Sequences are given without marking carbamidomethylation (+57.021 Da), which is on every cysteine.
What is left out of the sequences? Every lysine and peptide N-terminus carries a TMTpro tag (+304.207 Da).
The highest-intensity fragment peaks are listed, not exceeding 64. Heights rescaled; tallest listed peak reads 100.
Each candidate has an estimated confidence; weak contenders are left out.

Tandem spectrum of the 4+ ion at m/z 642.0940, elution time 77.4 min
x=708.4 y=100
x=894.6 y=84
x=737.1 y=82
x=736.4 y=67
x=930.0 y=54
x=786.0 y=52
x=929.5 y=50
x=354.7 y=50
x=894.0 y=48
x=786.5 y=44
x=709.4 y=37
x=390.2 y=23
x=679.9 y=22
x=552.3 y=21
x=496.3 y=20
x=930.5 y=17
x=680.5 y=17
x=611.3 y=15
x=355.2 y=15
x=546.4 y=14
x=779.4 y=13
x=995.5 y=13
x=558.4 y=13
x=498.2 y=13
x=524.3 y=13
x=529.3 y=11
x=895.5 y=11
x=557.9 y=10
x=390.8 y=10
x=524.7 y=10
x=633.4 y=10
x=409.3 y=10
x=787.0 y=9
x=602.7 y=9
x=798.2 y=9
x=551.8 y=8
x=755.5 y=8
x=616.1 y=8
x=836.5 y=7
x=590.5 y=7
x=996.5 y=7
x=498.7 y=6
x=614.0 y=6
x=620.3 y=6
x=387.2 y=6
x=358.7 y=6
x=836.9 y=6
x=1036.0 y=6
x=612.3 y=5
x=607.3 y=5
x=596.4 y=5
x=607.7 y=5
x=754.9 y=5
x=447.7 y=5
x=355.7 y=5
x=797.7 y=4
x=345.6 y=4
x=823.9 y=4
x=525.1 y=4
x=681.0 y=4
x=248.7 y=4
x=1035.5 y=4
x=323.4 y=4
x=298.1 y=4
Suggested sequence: VAAVAGFHPGFIVTDAPDSPHR
How sure: 0.99
Monoisotopic mass: 2564.3460 Da | Precursor mass error: +0.3 ppm | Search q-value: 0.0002 | Source protein: Dienelactone hydrolase family (KY5_7670, A0A291QMA6) | Residues: 173-194 | Order not shown by the fragments: V1-A3, V4-H8, P9-F11, P20-R22
Ion assignments:
- y4++, 248.7
- y6++, 354.7
- y7++, 390.2
- y3, 409.3
- y4, 496.3
- b8++, 529.3
- b3, 546.4
- y5, 611.3
- y5 13C, 612.3
- b11++, 679.9
- y6, 708.4
- y6 13C, 709.4
- b12++, 736.4
- y14++, 754.9
- b6-H2O, 755.5
- y7, 779.4
- b13++, 786.0
- b14++, 836.5
- b15++, 894.0
- b16++, 929.5
- y9, 995.5
- y9 13C, 996.5
- b18++, 1035.5

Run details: The sample was obtained from Streptomyces formicae. Recorded for this sample: material: whole-cell biomass; medium: SFM agar; time: 5 days growth. Proteolytic enzyme: trypsin. The spectra come from Orbitrap Eclipse, and fragmentation was by CID. The fragment scans are low resolution (about ±0.5 m/z).